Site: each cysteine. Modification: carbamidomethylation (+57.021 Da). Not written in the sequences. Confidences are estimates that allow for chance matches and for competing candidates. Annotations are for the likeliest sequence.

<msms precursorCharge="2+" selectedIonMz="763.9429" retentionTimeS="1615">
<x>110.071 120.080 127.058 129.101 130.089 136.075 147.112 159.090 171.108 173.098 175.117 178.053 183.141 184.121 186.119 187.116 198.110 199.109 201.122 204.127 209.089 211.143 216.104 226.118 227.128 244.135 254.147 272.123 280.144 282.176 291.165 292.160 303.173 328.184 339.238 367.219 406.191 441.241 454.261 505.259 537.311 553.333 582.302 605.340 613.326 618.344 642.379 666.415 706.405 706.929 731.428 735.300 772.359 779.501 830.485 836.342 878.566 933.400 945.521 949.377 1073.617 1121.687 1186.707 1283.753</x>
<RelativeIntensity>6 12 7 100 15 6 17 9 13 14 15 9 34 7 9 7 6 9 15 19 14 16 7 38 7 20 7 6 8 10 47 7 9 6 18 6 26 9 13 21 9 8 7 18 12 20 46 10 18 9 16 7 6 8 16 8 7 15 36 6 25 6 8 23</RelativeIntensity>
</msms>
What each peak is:
129.101  y_1-H2O
147.112  y_1
226.118  b_2-H2O
291.165  y_3
328.184  internal DVI
339.238  internal KPL
406.191  y_4
454.261  b_4
505.259  y_5
537.311  y_10^2
553.333  internal PLKDV
618.344  y_6
642.379  y_12^2
666.415  internal PLKDVI
731.428  y_7
945.521  y_9
1073.617  y_10
1121.687  b_10
1186.707  y_11
1283.753  y_12
First choice: DKPLKDVIIVDSGK 0.99
Molecular formula: C68H119N17O22
Theoretical neutral mass: 1525.8716 Da
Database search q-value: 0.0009
Source protein: Peptidyl-prolyl cis-trans isomerase B (Ppib, P24369)
Protein positions: 191-204
Species: Mus musculus
Residues whose order the peaks leave open: D1-K2, D6-V7, S12-G13

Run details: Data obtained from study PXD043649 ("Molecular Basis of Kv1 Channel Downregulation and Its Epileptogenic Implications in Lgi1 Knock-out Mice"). The sample analysed here came from Mus musculus. Experimental condition: extract: anti-Kv1.2 immunoprecipitate (CHAPS-solubilised). The digesting enzyme was trypsin. Spectra from Q Exactive.